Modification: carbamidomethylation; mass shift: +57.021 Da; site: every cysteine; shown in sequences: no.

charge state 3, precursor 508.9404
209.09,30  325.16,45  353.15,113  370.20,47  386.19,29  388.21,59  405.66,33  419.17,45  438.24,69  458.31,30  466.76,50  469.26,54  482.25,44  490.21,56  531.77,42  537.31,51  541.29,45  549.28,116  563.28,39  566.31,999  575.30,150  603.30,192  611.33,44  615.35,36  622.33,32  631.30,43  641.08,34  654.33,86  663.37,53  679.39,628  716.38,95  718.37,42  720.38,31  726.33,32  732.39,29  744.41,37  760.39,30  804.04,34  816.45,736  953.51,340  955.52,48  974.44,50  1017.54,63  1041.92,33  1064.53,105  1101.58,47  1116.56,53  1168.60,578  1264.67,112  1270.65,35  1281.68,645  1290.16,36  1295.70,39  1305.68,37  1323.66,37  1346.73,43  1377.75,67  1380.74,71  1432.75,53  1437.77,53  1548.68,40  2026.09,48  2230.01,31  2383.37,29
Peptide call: SGVLSQHHLPFFR
Conf.: 0.99
Formula: C71H105N21O17; Mass error: -0.2 ppm; Specificity: one end was not made by the enzyme
Ions assigned: 353.15 is internal-SQH; 388.21 is internal-HHL; 469.26 is y3; 490.21 is internal-SQHH; 541.29 is y8²⁺; 549.28 is y4-NH3; 566.31 is y4; 679.39 is y5; 816.45 is y6; 953.51 is y7; 1064.53 is y8-NH3; 1168.60 is y9; 1264.67 is y10-NH3; 1281.68 is y10; 1380.74 is y11; 1437.77 is y12

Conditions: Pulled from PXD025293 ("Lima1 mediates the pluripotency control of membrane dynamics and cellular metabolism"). Biological source: Mus musculus. Recorded for this sample: treatment: proximity-dependent biotinylation of Lima1 interactors; extract: anti-biotin antibody enrichment of biotinylated peptides. Peptides were generated by digestion with trypsin. Spectra were acquired on timsTOF Pro. Fragment m/z values are singly charged equivalents where a charge could be assigned, and as recorded otherwise.